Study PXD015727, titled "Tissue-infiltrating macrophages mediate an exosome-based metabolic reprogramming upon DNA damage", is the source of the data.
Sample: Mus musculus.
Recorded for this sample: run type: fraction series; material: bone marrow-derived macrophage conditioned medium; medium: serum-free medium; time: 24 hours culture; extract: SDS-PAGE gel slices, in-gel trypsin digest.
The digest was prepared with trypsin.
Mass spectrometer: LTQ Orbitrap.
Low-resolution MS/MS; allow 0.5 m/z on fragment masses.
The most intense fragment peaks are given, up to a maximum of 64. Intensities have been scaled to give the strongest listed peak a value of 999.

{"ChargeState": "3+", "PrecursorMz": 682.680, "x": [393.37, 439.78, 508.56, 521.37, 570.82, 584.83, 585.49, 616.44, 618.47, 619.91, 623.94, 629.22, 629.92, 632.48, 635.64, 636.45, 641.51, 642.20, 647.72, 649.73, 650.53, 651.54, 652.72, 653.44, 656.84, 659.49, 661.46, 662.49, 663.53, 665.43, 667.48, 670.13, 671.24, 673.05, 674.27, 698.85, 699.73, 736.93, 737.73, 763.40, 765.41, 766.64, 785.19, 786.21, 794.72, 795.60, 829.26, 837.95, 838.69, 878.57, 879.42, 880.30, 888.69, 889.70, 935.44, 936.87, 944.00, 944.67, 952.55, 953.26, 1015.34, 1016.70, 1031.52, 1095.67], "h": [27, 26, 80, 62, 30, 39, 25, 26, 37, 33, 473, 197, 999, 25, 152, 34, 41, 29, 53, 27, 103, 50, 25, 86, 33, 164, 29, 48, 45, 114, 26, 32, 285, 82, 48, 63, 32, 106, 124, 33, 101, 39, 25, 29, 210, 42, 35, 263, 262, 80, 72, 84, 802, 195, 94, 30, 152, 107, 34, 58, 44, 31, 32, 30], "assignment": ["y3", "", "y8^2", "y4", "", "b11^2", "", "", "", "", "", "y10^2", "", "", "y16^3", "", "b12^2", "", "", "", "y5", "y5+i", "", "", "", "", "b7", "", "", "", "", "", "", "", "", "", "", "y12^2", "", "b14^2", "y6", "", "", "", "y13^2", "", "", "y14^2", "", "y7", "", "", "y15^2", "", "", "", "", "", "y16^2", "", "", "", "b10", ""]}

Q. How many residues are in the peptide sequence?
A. The peptide is 18 residues long.

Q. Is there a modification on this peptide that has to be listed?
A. No, nothing to report.

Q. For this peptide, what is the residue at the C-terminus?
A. Arginine, written R.

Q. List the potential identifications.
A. AAQTSDSEKIHLDEKAFR - secure, 99%

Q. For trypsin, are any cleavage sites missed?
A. The enzyme failed to cut after K9 and K15, giving a count of 2.